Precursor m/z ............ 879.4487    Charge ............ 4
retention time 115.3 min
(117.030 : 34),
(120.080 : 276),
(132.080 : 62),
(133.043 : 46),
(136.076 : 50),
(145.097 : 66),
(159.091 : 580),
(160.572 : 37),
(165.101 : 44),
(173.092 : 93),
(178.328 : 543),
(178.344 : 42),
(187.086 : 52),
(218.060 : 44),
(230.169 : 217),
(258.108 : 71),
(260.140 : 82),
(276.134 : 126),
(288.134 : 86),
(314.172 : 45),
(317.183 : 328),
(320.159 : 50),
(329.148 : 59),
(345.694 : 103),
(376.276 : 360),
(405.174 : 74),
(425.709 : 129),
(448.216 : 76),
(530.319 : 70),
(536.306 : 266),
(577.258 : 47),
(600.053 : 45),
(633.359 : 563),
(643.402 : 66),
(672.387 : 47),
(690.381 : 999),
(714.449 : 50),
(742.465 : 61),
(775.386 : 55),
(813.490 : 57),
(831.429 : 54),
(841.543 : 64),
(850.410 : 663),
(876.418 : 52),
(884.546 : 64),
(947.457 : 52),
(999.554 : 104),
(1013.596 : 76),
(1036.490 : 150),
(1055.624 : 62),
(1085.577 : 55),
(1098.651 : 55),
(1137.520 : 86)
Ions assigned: 120.08 is immonium F, 133.04 is immonium C(cam), 145.10 is a2, 159.09 is immonium W, 173.09 is b2, 218.06 is internal C[Carbamidomethyl]G, 230.17 is whole tag, 258.11 is internal QE, 260.14 is y2-NH3++, 276.13 is internal FQ, 288.13 is internal TW, 314.17 is internal EAL, 317.18 is y3++, 320.16 is b3, 329.15 is internal QEA, 345.69 is y4++, 376.28 is y1, 405.17 is internal FQE, 425.71 is y5++, 448.22 is b4, 536.31 is y2, 577.26 is b5, 633.36 is y3, 643.40 is internal GDK[TMT6plex]L, 690.38 is y4, 850.41 is y5, 876.42 is b8, 947.46 is b9, 1036.49 is y6
Possible sequences:
1. TAFQEALDAAGDK[TMT6plex]LVVVDFSATWC[Carbamidomethyl]GPC[Carbamidomethyl]K[TMT6plex] 90%
Mods: a TMT 6/10/11-plex tag on K13, carbamidomethylation on C24, carbamidomethylation on C27 and a TMT 6/10/11-plex tag on K28
Chemical formula: C151[13C]8H246N36[15N]2O47S2
Calculated mass: 3513.7678 Da
Bond coverage: 12 of 27

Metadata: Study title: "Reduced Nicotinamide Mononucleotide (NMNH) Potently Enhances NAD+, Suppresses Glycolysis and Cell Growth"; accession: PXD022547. Sampled organism(s): Homo sapiens. Experimental condition: material: cultured cells. Protein digestion was performed with trypsin. Instrument and fragmentation method: Orbitrap Fusion Lumos, HCD.